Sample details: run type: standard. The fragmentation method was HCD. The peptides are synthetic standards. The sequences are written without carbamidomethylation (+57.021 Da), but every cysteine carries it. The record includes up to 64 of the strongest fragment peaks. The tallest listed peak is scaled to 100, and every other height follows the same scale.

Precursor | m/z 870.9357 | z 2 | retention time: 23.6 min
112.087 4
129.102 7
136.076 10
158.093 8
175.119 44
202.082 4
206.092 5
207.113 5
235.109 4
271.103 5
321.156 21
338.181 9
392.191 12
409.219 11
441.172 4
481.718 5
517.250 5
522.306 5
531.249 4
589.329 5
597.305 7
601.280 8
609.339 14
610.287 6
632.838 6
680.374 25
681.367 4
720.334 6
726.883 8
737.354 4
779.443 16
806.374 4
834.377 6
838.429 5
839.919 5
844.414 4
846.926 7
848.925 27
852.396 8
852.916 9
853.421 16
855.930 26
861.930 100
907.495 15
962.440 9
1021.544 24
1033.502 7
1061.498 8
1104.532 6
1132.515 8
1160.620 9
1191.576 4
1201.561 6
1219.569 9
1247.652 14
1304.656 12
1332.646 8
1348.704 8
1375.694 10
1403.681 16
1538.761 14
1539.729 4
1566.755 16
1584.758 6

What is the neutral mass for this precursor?
With 1.00728 as the proton mass, (m/z − 1.00728) × 2 = 1739.857 Da.

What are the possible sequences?
#1 GGSSSTSRNQVASLAYR - 0.99

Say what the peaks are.
112.087 → Imm-R-NH3
136.076 → Imm-Y
158.093 → y1-NH3
175.119 → y1
202.082 → b3
207.113 → int. AY-CO
235.109 → int. AY
271.103 → b4-H2O
321.156 → y2-NH3
338.181 → y2
392.191 → y3-NH3
409.219 → y3
481.718 → b10++
522.306 → y4
531.249 → b11++
589.329 → y10++
601.280 → b13-H2O++
609.339 → y5
610.287 → b13++
632.838 → y11++
680.374 → y6
720.334 → b8
726.883 → y13++
779.443 → y7
806.374 → a9
834.377 → b9
861.930 → precursor-H2O++
907.495 → y8
962.440 → b10
1021.544 → y9
1033.502 → a11
1061.498 → b11
1132.515 → b12
1160.620 → y10-NH3
1191.576 → a13
1201.561 → b13-H2O
1219.569 → b13
1247.652 → y11-NH3
1304.656 → a14
1332.646 → b14
1348.704 → y12-NH3
1375.694 → a15
1403.681 → b15
1538.761 → a16
1566.755 → b16